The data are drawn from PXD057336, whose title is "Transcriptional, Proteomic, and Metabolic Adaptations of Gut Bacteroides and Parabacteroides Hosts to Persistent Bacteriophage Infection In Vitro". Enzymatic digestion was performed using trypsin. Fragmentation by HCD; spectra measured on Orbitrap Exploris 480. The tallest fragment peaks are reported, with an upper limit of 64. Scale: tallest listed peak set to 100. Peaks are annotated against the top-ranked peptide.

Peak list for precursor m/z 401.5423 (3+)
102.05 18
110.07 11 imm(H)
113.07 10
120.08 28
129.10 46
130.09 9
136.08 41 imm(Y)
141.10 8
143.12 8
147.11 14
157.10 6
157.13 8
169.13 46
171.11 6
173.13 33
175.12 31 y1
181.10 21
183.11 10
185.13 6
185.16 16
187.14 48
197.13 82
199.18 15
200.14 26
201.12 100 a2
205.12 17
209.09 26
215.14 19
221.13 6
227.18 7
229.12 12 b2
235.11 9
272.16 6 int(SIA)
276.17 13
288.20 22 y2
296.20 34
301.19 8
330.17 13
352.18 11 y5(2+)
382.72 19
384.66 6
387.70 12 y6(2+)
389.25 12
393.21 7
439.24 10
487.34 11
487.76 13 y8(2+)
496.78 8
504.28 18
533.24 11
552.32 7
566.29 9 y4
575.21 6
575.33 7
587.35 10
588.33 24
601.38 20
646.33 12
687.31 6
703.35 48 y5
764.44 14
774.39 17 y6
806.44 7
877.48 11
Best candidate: DISIAHYDLR - high, 99%
Formula: C53H83N15O17
Precursor mass error: -3.4 ppm
Explained intensity: 28%
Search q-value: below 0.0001
Species: Bacteroides intestinalis
Neutral mass: 1201.605 Da
Order not fixed by the main ion series: D1-I2, S3-I4, Y7-D8